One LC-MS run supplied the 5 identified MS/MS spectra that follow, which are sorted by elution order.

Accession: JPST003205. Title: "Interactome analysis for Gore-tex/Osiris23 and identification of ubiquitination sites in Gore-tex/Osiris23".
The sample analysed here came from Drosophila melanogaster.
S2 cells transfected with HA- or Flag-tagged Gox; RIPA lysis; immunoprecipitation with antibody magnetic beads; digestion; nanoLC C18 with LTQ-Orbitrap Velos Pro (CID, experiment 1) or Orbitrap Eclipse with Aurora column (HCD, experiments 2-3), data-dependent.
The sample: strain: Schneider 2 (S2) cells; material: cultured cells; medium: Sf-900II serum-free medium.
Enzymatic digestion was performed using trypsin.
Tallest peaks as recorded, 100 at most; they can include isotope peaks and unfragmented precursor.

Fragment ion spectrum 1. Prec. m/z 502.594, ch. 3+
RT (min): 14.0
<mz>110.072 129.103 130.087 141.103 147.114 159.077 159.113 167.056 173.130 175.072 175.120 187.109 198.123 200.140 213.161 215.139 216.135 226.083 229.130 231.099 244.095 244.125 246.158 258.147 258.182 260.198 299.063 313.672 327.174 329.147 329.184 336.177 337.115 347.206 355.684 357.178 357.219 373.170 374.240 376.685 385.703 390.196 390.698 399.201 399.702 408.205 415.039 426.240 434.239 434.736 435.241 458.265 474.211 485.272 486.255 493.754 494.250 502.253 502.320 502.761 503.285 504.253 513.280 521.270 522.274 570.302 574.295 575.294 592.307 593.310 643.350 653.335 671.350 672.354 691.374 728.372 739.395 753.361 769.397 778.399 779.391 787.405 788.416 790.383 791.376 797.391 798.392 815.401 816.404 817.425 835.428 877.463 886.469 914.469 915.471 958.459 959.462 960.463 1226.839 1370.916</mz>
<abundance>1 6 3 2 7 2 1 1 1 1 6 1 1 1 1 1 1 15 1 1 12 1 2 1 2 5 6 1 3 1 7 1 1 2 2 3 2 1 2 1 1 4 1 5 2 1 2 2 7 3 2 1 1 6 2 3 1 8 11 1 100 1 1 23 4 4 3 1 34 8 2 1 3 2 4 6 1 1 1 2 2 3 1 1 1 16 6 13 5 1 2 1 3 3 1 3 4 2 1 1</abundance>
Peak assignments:
| m/z | ion |
|---|---|
| 159.077 | internal-GT |
| 159.113 | internal-SV-CO |
| 175.072 | internal-SS |
| 175.120 | y1 |
| 187.109 | internal-SV |
| 229.130 | y2-NH3 |
| 246.158 | y2 |
| 258.147 | internal-SVA |
| 327.174 | b7-H2O²⁺ |
| 336.177 | b7²⁺ |
| 347.206 | y3 |
| 355.684 | b8-H2O²⁺ |
| 357.178 | internal-PATS |
| 399.201 | b9-H2O²⁺ |
| 399.702 | b9-H2O²⁺ M+1 |
| 408.205 | b9²⁺ |
| 434.239 | y4 |
| 435.241 | y4 M+1 |
| 513.280 | b5 |
| 521.270 | y5 |
| 522.274 | y5 M+1 |
| 570.302 | b6 |
| 574.295 | y6-H2O |
| 575.294 | y6-H2O M+1 |
| 592.307 | y6 |
| 593.310 | y6 M+1 |
| 643.350 | a7 |
| 653.335 | b7-H2O |
| 671.350 | b7 |
| 672.354 | b7 M+1 |
| 691.374 | y7 |
| 728.372 | b8 |
| 778.399 | y8 |
| 787.405 | a9 |
| 797.391 | b9-H2O |
| 798.392 | b9-H2O M+1 |
| 815.401 | b9 |
| 816.404 | b9 M+1 |
| 817.425 | y9-H2O |
| 835.428 | y9 |
| 914.469 | b10 |
| 915.471 | b10 M+1 |
Candidates, best first:
  RPATSGTGSVASSTAR - secure
Calculated mass: 1504.7594 Da | Backbone bonds with an ion: 11 of 15

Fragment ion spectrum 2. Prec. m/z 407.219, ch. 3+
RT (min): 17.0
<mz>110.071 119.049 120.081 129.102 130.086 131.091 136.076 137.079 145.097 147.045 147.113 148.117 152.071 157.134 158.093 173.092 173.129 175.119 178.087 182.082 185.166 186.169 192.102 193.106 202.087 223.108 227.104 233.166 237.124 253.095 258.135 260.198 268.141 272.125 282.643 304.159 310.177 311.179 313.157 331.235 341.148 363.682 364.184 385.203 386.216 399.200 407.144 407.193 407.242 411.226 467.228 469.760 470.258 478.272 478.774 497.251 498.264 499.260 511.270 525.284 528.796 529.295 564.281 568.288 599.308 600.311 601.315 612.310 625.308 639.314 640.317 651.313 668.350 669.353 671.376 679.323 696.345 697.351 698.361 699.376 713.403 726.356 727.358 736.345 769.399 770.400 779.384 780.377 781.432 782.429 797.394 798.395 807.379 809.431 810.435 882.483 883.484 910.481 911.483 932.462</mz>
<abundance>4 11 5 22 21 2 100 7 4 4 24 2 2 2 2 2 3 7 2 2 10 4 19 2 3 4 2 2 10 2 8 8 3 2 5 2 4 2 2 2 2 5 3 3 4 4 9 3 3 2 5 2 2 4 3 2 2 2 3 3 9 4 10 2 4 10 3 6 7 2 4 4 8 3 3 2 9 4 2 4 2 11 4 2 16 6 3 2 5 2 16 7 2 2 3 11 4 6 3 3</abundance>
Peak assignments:
| m/z | ion |
|---|---|
| 129.102 | y1-H2O |
| 130.086 | y1-NH3 |
| 131.091 | y1-NH3 M+1 |
| 136.076 | imm(Y) |
| 137.079 | imm(Y) M+1 |
| 147.113 | y1 |
| 148.117 | y1 M+1 |
| 237.124 | a2 |
| 260.198 | y2 |
| 331.235 | y3 |
| 341.148 | internal-PEN |
| 386.216 | internal-TQR |
| 469.760 | y8-NH3²⁺ |
| 470.258 | y8-NH3²⁺ M+1 |
| 478.272 | y8²⁺ |
| 478.774 | y8²⁺ M+1 |
| 497.251 | internal-RPEN |
| 528.796 | y9²⁺ |
| 529.295 | y9²⁺ M+1 |
| 671.376 | y6 |
Candidates, best first:
  YTQRPENALK - secure
Calculated mass: 1218.6357 Da | Backbone bonds with an ion: 6 of 9

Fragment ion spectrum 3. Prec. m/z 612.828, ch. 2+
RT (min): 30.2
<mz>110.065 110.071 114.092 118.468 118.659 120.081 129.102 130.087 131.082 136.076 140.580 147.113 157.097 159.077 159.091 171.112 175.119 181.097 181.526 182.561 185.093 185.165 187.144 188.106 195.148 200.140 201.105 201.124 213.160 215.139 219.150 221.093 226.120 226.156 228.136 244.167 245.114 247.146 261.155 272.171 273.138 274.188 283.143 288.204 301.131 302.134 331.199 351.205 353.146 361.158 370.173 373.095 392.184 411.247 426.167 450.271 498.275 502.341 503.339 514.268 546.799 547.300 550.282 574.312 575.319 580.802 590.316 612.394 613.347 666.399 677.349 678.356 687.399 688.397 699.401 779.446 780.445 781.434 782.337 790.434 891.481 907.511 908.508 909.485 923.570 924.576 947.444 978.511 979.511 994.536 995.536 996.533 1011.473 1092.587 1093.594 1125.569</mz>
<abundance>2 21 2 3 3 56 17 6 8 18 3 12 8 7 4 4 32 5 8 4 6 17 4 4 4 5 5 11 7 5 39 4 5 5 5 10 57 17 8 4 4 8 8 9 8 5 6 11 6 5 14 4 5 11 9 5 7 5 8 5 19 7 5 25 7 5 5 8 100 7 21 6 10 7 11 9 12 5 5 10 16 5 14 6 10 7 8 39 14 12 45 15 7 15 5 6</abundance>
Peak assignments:
| m/z | ion |
|---|---|
| 120.081 | imm(F) |
| 129.102 | y1-H2O |
| 130.087 | y1-NH3 |
| 147.113 | y1 |
| 219.150 | a2 |
| 247.146 | b2 |
| 261.155 | y2 |
| 590.316 | y5 |
| 677.349 | y6 |
| 678.356 | y6 M+1 |
| 790.434 | y7 |
| 891.481 | y8 |
| 978.511 | y9 |
| 979.511 | y9 M+1 |
Candidates, best first:
  VFSTISESLNK - secure
Calculated mass: 1223.6398 Da | Backbone bonds with an ion: 7 of 10

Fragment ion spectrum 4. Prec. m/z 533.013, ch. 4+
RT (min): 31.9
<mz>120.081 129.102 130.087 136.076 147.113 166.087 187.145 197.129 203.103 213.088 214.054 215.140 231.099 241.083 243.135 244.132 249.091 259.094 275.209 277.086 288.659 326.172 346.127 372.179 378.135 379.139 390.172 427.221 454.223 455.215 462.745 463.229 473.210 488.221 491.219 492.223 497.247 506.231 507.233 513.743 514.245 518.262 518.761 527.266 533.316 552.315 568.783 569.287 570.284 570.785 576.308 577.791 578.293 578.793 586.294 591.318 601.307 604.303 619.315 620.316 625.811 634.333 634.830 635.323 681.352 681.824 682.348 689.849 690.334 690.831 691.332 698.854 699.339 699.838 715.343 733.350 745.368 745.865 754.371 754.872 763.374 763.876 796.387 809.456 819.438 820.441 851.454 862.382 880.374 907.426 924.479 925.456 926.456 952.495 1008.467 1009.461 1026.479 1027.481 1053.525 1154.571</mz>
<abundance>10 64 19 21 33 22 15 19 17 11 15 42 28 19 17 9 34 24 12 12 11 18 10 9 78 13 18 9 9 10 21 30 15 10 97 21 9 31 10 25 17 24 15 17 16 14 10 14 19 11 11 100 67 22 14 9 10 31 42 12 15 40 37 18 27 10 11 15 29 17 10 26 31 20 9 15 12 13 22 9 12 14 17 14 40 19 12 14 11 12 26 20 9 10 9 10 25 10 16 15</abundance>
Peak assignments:
| m/z | ion |
|---|---|
| 129.102 | y1-H2O |
| 130.087 | y1-NH3 |
| 136.076 | imm(Y) |
| 147.113 | y1 |
| 187.145 | internal-LT-CO |
| 197.129 | internal-LT-H2O |
| 203.103 | internal-TE-CO |
| 213.088 | internal-TE-H2O |
| 215.140 | internal-LT |
| 231.099 | internal-TE |
| 241.083 | internal-EE-H2O |
| 243.135 | internal-EL |
| 244.132 | internal-DK |
| 249.091 | b2 |
| 259.094 | internal-EE |
| 275.209 | y2 |
| 277.086 | internal-M(ox)E |
| 346.127 | internal-TED |
| 372.179 | internal-IEE |
| 378.135 | b3 |
| 379.139 | b3 M+1 |
| 390.172 | internal-M(ox)EL |
| 427.221 | b4-CH4SO |
| 462.745 | y7²⁺ |
| 473.210 | b4-H2O |
| 491.219 | b4 |
| 492.223 | b4 M+1 |
| 518.262 | y8-H2O²⁺ |
| 518.761 | y8-H2O²⁺ M+1 |
| 527.266 | y8²⁺ |
| 552.315 | y4 |
| 568.783 | y9-H2O²⁺ |
| 576.308 | a5 |
| 577.791 | y9²⁺ |
| 578.293 | y9²⁺ M+1 |
| 578.793 | y9²⁺ M+2 |
| 586.294 | b5-H2O |
| 604.303 | b5 |
| 634.333 | y10²⁺ |
| 634.830 | y10²⁺ M+1 |
| 689.849 | y11-H2O²⁺ |
| 690.334 | y11-NH3²⁺ |
| 690.831 | y11-NH3²⁺ M+1 |
| 691.332 | y11-NH3²⁺ M+2 |
| 698.854 | y11²⁺ |
| 733.350 | b6 |
| 754.371 | y12-H2O²⁺ |
| 754.872 | y12-H2O²⁺ M+1 |
| 763.374 | y12²⁺ |
| 763.876 | y12²⁺ M+1 |
| 809.456 | y6 |
| 862.382 | b7 |
| 924.479 | y7 |
| 1053.525 | y8 |
| 1154.571 | y9 |
Candidates, best first:
  TM(ox)ELIEELTEDKENYKK - secure
Calculated mass: 2128.0246 Da | Backbone bonds with an ion: 13 of 16

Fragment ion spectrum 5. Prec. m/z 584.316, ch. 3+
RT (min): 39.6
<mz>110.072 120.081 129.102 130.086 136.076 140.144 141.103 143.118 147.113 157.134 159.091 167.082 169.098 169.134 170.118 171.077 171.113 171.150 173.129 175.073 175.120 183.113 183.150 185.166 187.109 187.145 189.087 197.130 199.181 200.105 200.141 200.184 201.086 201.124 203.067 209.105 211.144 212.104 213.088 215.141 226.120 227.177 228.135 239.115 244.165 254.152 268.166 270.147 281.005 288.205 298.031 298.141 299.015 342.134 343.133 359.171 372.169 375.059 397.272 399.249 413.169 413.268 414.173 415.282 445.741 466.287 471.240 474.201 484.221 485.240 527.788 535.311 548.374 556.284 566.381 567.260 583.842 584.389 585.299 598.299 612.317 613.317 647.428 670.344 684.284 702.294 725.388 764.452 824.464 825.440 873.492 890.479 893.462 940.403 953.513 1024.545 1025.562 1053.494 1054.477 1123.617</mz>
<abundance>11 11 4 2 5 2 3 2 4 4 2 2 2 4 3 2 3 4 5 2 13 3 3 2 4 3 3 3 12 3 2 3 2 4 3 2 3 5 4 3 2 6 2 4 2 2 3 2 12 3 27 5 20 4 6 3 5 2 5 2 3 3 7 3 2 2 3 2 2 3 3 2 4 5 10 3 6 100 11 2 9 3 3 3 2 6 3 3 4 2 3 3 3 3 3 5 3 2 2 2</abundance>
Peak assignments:
| m/z | ion |
|---|---|
| 110.072 | imm(H) |
| 129.102 | y1-H2O |
| 130.086 | y1-NH3 |
| 147.113 | y1 |
| 175.073 | a2 |
| 203.067 | b2 |
| 298.141 | b3-H2O |
| 612.317 | y6 |
| 613.317 | y6 M+1 |
| 725.388 | y7 |
| 824.464 | y8 |
| 953.513 | y9 |
| 1024.545 | y10 |
| 1123.617 | y11 |
Candidates, best first:
  DSLLAQVAEVLPSSGHK - probable
Calculated mass: 1749.9261 Da | Backbone bonds with an ion: 8 of 16